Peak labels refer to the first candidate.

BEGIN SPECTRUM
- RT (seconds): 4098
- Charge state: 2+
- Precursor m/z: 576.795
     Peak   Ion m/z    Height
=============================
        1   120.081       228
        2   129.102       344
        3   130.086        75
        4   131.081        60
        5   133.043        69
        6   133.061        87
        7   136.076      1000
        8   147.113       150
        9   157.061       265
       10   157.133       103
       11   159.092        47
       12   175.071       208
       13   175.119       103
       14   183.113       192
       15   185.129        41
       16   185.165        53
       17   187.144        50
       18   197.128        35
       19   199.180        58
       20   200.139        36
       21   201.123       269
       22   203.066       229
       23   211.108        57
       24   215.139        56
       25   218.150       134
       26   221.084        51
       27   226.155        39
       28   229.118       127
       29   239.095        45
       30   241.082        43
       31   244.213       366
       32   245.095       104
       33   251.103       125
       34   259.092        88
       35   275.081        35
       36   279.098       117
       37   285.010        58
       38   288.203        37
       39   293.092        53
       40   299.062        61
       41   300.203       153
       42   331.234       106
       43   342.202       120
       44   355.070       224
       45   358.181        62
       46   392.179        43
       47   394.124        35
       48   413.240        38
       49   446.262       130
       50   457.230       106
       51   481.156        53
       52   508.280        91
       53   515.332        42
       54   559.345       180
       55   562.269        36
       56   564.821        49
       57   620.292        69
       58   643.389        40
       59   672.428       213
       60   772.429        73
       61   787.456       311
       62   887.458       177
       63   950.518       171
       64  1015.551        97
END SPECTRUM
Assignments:
| m/z | ion |
|---|---|
| 147.113 | y1 +K |
| 218.150 | y2 +A |
| 331.234 | y3 +I |
| 446.262 | y4 +D |
| 559.345 | y5 +L |
| 672.428 | y6 +L |
| 787.456 | y7 +D |
| 950.518 | y8 +Y |
| 203.066 | b2 +SD |
| 481.156 | b4 +YD |
| 129.102 | y1-18 |
| 130.086 | y1-17 |
| 200.139 | y2-18 |
| 201.123 | y2-17 |
| 175.071 | a2 |
| 157.133 | internal IA-28 |
| 185.129 | internal IA |
| 229.118 | internal DL |
| 251.103 | internal DY-28 |
| 279.098 | internal DY |
| 342.202 | internal DLL |
| 392.179 | internal YDL |
| 394.124 | internal DYD |
| 413.240 | internal LDIA |
| 457.230 | internal DLLD |
| 136.076 | Y immonium |
Likeliest peptide: SDYDLLDIAK - 0.99
Theoretical neutral mass: 1151.5710 Da
Share of listed intensity explained: 56%
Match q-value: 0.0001
Organism: Entamoeba histolytica
Measured neutral mass: 1151.575 Da
Order taken from the database: S1-D2

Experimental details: The material is from Entamoeba histolytica HM-1:IMSS. Sample details: strain: HM-1:IMSS; material: trophozoites; genotype: empty vector (pEhEx-HA mock); treatment: DSP crosslinking; medium: BIS medium; extract: anti-HA co-immunoprecipitation eluate. Digestion protease: trypsin. Tandem mass spectra were obtained on Orbitrap Fusion Lumos.